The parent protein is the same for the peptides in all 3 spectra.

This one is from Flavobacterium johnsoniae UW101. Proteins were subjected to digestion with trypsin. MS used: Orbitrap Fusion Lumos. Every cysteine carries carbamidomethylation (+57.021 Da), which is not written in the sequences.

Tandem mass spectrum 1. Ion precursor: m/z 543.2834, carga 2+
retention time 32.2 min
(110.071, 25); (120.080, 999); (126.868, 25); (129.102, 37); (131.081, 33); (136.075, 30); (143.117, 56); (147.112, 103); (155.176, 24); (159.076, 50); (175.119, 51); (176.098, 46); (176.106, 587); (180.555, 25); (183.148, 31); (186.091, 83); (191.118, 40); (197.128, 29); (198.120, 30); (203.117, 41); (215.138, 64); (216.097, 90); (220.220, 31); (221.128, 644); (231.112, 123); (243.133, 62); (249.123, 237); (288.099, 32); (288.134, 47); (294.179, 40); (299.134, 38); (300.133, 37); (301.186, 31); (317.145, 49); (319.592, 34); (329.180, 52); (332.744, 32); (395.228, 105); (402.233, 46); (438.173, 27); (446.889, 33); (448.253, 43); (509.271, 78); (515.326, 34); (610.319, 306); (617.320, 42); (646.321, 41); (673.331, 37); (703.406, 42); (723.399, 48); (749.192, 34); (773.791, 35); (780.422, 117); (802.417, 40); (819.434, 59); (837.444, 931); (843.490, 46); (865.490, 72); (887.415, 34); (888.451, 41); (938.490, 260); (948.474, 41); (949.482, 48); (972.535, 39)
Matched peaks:
  147.112 y1+ +K
  294.179 y2+ +F
  395.228 y3+ +T
  509.271 y4+ +N
  610.319 y5+ +T
  723.399 y6+ +I
  780.422 y7+ +G
  837.444 y8+ +G
  938.490 y9+ +T
  249.123 b2+ +FT
  129.102 y1-H2O+
  819.434 y8-H2O+
  231.112 b2-H2O+
  288.134 b3-H2O+
  673.331 b7-H2O+
  221.128 a2+
  131.081 int TG-CO
  159.076 int TG
  197.128 int IT-H2O
  215.138 int IT
  216.097 int TN
  299.134 int TNT-H2O
  317.145 int TNT
  329.180 int ITN
  120.080 F immonium
Ranked matches:
* FTGGITNTFK (0.99)
Likely co-fragmented peptide: IELITNPSAK, 2+, precursor 543.31. Ions: b2+ 243.133, y4+ 402.233, y6+ 617.320, y8+ 843.490, y9+ 972.535

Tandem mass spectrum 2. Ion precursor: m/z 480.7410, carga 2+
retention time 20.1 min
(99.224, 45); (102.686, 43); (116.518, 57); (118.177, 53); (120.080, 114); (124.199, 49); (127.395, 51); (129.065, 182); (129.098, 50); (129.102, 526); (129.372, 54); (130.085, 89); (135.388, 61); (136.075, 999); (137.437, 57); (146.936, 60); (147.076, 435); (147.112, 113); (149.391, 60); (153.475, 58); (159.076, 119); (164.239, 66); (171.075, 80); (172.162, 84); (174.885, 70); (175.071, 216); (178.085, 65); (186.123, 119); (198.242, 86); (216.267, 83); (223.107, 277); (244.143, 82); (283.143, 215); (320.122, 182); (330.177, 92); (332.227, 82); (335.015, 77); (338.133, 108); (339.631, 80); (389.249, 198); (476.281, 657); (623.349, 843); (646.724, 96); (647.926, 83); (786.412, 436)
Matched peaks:
  147.112 y1+ +K
  332.227 y3+ +GK
  389.249 y4+ +G
  476.281 y5+ +S
  623.349 y6+ +F
  786.412 y7+ +Y
  175.071 b2+ +SS
  338.133 b3+ +Y
  129.102 y1-H2O+
  130.085 y1-NH3+
  320.122 b3-H2O+
  147.076 a2+
  186.123 int GK
  330.177 int SGGK
  120.080 F immonium
  136.075 Y immonium
Ranked matches:
* SSYFSGGKK (0.99)

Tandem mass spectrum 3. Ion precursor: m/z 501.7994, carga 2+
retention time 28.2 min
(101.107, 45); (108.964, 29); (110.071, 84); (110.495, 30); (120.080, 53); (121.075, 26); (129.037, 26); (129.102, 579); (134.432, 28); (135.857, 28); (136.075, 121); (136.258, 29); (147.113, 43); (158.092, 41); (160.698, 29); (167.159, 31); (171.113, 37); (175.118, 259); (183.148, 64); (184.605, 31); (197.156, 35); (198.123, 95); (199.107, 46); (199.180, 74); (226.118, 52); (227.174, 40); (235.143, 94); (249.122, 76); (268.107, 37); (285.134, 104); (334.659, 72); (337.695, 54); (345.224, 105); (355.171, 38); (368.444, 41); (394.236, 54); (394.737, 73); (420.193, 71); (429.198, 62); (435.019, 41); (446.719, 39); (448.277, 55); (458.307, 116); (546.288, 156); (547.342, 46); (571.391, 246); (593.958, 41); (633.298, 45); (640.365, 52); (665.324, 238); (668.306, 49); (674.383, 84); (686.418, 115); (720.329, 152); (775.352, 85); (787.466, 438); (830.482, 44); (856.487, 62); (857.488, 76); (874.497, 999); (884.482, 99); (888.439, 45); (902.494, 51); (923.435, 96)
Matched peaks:
  175.118 y1+ +R
  345.224 y3+ +GL
  458.307 y4+ +I
  571.391 y5+ +L
  686.418 y6+ +D
  787.466 y7+ +T
  394.236 y7++
  874.497 y8+ +S
  158.092 y1-NH3+
  856.487 y8-H2O+
  198.123 b2-H2O+
  199.107 b2-NH3+
  640.365 b6-H2O+
  101.107 a1+
  171.113 int IG
  199.180 int LI-CO
  227.174 int LI
Ranked matches:
* KSTDLIGLR (0.99)

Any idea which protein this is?
SusC-like TonB-dependent receptor (Fjoh_4671, A5FAV4).

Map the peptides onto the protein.
SSYFSGGKK (544-552), KSTDLIGLR (790-798), FTGGITNTFK (939-948).

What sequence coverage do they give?
In residues: 28 of 1111, or 3%.